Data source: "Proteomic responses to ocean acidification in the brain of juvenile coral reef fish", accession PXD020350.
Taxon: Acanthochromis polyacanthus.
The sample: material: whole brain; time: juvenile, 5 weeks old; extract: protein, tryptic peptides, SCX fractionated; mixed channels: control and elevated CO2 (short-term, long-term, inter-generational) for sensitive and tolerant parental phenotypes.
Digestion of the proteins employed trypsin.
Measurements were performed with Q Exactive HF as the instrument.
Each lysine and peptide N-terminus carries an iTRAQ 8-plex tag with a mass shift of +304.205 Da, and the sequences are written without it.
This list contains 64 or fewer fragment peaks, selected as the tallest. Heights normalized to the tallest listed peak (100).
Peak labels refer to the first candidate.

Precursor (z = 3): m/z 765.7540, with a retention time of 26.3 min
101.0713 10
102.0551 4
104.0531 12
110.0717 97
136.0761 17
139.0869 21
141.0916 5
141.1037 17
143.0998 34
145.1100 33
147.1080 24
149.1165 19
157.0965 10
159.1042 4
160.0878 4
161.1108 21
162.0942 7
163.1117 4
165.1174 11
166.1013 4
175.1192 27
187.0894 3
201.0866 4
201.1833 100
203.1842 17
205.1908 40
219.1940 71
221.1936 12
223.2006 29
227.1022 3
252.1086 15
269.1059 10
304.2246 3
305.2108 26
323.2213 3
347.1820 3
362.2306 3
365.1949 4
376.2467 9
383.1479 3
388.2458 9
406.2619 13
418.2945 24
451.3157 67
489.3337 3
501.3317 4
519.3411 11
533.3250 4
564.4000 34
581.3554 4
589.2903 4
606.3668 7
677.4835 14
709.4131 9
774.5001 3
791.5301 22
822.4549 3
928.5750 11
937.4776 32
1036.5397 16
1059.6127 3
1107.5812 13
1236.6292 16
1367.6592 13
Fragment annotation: Imm-H = 110.0717 | y1 = 451.3157 | y2 = 564.4000 | b6 = 937.4776 | cleaved tag = 305.2108 | y4 = 791.5301 | b7 = 1036.5397 | b9 = 1236.6292 | y3 = 677.4835 | b8 = 1107.5812 | b1 = 406.2619 | b10 = 1367.6592 | Imm-M = 104.0531 | b2 = 519.3411 | y5 = 928.5750 | b3 = 606.3668 | Imm-E = 102.0551 | b2-H2O = 501.3317 | y4-NH3 = 774.5001 | internal MHN = 383.1479 | y6 = 1059.6127 | b5 = 822.4549
ID: TISSEDVAEMHNILK (prob. 99%)
Molecular formula: C85[13C]14H167N25[15N]2O32S; Monoisotopic mass: 2294.2402 Da; Precursor error: +0.0 ppm; Bonds covered: 13 of 14; Neutral mass: 2294.240 Da; Stretches of unproven order: S4-E5